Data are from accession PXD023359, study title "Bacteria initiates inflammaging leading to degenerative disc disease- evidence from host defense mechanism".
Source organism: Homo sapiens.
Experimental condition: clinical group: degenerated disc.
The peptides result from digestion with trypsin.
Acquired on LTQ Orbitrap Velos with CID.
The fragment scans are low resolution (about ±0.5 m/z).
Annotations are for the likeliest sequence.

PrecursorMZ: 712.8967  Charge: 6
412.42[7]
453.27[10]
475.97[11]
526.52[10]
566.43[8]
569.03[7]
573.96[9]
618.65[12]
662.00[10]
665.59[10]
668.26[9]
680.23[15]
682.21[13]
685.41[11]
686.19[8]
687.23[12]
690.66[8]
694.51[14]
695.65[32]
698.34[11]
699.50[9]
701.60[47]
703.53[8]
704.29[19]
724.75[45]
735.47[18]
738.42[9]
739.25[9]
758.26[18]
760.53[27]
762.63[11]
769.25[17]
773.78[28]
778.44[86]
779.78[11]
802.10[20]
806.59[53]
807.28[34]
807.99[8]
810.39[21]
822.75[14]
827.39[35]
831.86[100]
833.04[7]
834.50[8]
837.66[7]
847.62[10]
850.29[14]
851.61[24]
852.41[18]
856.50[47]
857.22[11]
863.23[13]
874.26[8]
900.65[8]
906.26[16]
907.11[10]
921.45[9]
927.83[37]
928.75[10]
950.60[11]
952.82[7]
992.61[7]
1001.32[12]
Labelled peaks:
* 735.47 = y7
* 834.50 = y8
* 921.45 = y9
* 992.61 = y10
* 952.82 = y18^2
* 724.75 = y21^3
* 807.28 = y23^3
* 738.42 = b6
* 851.61 = b7
* 950.60 = b8
* 475.97 = b8^2
* 526.52 = b9^2
* 827.39 = b15^2
* 863.23 = b16^2
* 927.83 = b17^2
Call: LLSHC[Propionamide]LLVTLAAHLPAEFTPAVHASLDKFLASVSTVLTSK (35%); alternatively none of these (65%)
Precursor neutral mass: 4271.337 Da